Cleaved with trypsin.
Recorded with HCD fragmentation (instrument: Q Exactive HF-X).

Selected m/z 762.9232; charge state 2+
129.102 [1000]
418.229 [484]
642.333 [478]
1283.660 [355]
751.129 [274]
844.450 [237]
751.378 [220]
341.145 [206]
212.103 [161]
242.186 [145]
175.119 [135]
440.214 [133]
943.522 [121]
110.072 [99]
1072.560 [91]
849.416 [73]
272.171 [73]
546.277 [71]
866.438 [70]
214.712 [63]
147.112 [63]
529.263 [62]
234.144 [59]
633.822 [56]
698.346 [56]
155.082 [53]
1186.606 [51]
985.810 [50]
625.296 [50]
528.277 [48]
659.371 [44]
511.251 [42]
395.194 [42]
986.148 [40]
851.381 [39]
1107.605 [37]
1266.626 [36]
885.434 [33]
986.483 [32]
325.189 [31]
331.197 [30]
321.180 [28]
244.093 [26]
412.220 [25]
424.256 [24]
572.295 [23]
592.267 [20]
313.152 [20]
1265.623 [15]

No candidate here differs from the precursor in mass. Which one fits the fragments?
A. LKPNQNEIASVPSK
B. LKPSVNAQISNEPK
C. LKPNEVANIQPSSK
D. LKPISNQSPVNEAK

C: LKPNEVANIQPSSK.

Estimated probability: 99%
Peak labels: y(1)+ 147.112 | y(2)+ 234.144 | y(3)+ 321.180 | y(4)+ 418.229 | y(6)+ 659.371 | y(8)+ 844.450 | y(9)+ 943.522 | y(10)+ 1072.560 | y(11)+ 1186.606 | y(12)+ 1283.660 | y(12)++ 642.333 | b(2)+ 242.186 | b(10)+ 1107.605 | y(1)-H2O+ 129.102 | y(5)-H2O+ 528.277 | y(5)-NH3+ 529.263 | y(12)-NH3+ 1266.626 | y(12)-NH3++ 633.822 | internal PN 212.103 | internal NE 244.093 | internal QPS 313.152 | internal PNE 341.145 | internal PNEV 440.214 | internal PNEVA 511.251 | internal PNEVAN 625.296